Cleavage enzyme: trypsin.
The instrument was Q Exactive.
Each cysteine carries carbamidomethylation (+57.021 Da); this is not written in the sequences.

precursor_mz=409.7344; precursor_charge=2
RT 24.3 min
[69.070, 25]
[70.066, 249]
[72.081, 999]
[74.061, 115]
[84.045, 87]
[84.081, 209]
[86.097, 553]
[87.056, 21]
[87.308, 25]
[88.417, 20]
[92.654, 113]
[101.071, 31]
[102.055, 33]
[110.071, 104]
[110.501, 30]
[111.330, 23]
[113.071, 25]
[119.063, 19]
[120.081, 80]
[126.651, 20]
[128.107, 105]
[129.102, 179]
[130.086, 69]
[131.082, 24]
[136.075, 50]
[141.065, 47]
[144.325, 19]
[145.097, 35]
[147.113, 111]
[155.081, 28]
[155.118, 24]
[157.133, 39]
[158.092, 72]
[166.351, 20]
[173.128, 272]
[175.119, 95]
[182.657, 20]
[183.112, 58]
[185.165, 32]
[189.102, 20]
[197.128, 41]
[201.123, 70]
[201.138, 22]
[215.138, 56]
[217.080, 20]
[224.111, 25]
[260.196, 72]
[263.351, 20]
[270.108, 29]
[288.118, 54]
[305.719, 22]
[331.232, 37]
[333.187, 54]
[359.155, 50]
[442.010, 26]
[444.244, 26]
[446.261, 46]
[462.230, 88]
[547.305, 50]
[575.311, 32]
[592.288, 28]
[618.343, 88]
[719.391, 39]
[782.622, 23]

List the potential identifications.
VTATDALK
Certainty: confident

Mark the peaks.
72.08 = immonium V; 74.06 = immonium T; 84.08 = immonium K-NH3; 86.10 = immonium L/I; 129.10 = y1-H2O; 130.09 = y1-NH3; 147.11 = y1; 173.13 = a2; 183.11 = b2-H2O; 201.12 = b2; 217.08 = int. TD; 260.20 = y2; 270.11 = int. ATD-H2O; 288.12 = int. ATD; 331.23 = y3; 359.16 = int. ATDA; 446.26 = y4; 547.31 = y5; 618.34 = y6; 719.39 = y7

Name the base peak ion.
The ion immonium V accounts for m/z 72.081: the immonium ion of valine.

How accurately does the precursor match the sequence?
The expected m/z is 409.7345, making the error -0.3 ppm.